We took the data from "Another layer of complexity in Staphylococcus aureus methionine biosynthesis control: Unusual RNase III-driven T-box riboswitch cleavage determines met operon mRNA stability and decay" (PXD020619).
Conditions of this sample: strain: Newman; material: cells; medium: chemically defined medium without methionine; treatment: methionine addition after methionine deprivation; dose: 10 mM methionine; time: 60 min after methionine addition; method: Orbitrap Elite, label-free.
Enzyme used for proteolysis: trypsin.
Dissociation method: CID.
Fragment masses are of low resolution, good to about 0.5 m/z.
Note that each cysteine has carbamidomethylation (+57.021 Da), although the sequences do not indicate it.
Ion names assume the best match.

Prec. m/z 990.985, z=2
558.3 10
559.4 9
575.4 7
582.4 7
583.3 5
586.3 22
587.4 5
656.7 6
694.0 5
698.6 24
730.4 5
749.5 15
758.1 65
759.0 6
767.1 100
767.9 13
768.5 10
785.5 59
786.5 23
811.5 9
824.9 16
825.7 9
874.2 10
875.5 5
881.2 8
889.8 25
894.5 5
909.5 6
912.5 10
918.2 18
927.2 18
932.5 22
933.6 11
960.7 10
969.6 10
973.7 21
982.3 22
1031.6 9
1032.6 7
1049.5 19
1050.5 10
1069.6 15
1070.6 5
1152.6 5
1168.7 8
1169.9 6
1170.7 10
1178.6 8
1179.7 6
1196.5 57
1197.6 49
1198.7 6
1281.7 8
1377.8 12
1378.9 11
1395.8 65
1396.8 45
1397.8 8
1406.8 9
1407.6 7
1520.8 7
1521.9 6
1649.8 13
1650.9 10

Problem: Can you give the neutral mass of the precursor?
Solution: The neutral mass is 1979.955 Da, from (m/z − 1.00728) × 2.

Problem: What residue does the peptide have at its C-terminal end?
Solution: Residue: lysine (K).

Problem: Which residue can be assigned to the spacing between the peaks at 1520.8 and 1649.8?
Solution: It works out to 129.0, which fits glutamate (E) (residue mass 129.0).

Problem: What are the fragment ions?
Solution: y5 (575.4) | y7 +PL (785.5) | y8 +F (932.5) | y9 +H (1069.6) | y10 +T (1170.7) | y12 +PQ (1395.8) | y12++ (698.6) | y13++ +H (767.1) | y15++ +VD (874.2) | b5 (586.3) | b7 +PQ (811.5) | b8 +T (912.5) | b9 +H (1049.5) | b10 +F (1196.5) | b12 +PL (1406.8) | b13 +N (1520.8) | b14 +E (1649.8) | b16++ +QG (918.2) | y7-NH3 (768.5) | y10-H2O (1152.6) | y11-NH3 (1281.7) | y12-H2O (1377.8) | y13-H2O++ (758.1) | b8-H2O (894.5) | b10-H2O (1178.6) | a5 or y5-NH3 (558.3) | p-H2O++ (982.3) | b5 M+1 (587.4) | y7 M+1 (786.5) | y8 M+1 (933.6) | b9 M+1 (1050.5) | y9 M+1 (1070.6) | b10 M+1 (1197.6) | y12-H2O M+1 (1378.9) | y12 M+1 (1396.8) | b12 M+1 (1407.6) | b13 M+1 (1521.9) | b14 M+1 (1650.9)

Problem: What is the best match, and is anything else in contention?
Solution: AYVDHPQTHFPLNEQGK (confidence 99%)

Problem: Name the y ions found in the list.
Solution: y5, y7, y8, y9, y10, y12, y13 and y15.

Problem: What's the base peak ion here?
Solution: Peak at m/z 767.1, assigned y13++: the last 13 residues (HPQTHFPLNEQGK), charge 2+.

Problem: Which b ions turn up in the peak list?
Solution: b5, b7, b8, b9, b10, b12, b13, b14 and b16.